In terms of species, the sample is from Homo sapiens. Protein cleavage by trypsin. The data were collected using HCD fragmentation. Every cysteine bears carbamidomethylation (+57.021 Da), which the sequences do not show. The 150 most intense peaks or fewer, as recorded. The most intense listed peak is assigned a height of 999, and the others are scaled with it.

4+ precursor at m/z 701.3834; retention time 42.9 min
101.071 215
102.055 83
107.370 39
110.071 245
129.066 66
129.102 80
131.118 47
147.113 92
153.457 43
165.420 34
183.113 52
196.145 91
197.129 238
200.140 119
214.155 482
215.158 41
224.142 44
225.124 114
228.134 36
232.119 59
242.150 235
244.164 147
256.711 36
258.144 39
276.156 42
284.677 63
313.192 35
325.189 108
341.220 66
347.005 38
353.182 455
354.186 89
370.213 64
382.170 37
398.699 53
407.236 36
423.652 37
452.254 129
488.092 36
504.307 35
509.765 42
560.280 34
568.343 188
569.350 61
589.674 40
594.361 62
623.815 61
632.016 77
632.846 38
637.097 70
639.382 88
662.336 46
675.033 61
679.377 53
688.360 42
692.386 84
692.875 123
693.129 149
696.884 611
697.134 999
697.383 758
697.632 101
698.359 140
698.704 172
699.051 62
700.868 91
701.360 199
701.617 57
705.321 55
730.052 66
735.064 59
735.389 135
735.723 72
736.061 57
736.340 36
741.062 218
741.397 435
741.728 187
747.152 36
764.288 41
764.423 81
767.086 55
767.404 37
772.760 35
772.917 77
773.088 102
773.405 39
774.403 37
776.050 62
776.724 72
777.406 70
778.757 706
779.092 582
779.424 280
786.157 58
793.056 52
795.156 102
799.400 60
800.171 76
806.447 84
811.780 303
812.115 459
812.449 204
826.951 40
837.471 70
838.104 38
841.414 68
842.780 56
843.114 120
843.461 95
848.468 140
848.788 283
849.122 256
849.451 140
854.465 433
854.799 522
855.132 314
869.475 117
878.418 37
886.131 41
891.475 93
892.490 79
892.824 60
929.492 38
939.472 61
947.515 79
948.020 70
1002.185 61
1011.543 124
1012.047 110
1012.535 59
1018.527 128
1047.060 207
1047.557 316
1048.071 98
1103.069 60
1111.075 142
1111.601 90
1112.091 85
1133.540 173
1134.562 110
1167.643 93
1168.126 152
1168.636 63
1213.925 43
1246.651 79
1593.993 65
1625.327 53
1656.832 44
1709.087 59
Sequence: QIQVLQAQLQRLHIDTENLREEK - near certain
Modified residues: none
Elemental formula: C120H204N38O39
Calculated mass: 2801.5148 Da
Error: -3.7 ppm
Share of listed intensity explained: 62%
Cleavages seen: 13 of 22
Order taken from the database: Q1-I2, L9-Q10, R11-H13, T16-E21
Matched peaks: y1 (147.113) | y2 (276.156) | y8 (1018.527) | y8²⁺ (509.765) | y9 (1133.540) | y10 (1246.651) | y10²⁺ (623.815) | y13²⁺ (826.951) | y15²⁺ (947.515) | y15³⁺ (632.016) | y16²⁺ (1011.543) | y17²⁺ (1047.060) | y18²⁺ (1111.075) | y18³⁺ (741.062) | y19²⁺ (1167.643) | y19³⁺ (778.757) | y20³⁺ (811.780) | y21³⁺ (854.465) | b2 (242.150) | b3 (370.213) | b21³⁺ (843.114) | b22³⁺ (886.131) | y1-H2O (129.102) | y2-H2O (258.144) | b2-H2O (224.142) | b2-NH3 (225.124) | b3-NH3 (353.182) | b4-NH3 (452.254) | b7-NH3 (764.423) | b8-NH3 (892.490) | a1 (101.071) | a2 (214.155) | prec-H2O⁴⁺ (696.884) | prec-NH3⁴⁺ (697.134) | internal-QV-CO (200.140) | internal-QV (228.134) | internal-IQV (341.220) | E immonium (102.055) | H immonium (110.071) | a2 iso1 (215.158) | b3-NH3 iso1 (354.186) | prec-NH3⁴⁺ iso1 (697.383) | prec-NH3⁴⁺ iso2 (697.632) | y18³⁺ iso1 (741.397) | y18³⁺ iso2 (741.728) | y19³⁺ iso1 (779.092) | y19³⁺ iso2 (779.424) | y20³⁺ iso1 (812.115) | y20³⁺ iso2 (812.449) | y21³⁺ iso1 (854.799) | y21³⁺ iso2 (855.132) | y15²⁺ iso1 (948.020) | y16²⁺ iso1 (1012.047) | y17²⁺ iso1 (1047.557)